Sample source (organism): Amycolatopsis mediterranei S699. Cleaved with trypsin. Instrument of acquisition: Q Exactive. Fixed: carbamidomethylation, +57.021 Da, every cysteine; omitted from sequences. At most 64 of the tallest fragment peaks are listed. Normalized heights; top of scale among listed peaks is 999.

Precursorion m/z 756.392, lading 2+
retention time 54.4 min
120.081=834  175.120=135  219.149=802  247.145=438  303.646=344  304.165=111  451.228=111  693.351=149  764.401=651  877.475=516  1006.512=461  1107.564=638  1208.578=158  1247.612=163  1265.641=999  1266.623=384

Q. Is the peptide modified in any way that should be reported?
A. The answer is no.

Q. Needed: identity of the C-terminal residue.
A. Arginine (R)

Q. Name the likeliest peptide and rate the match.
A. VFGTTELAEIFER (high)

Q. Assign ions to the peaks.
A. 175.120 [y1], 451.228 [y3], 693.351 [y5], 764.401 [y6], 877.475 [y7], 1006.512 [y8], 1107.564 [y9], 1265.641 [y11], 247.145 [b2], 304.165 [b3], 1247.612 [y11-H2O], 219.149 [a2], 120.081 [Imm-F]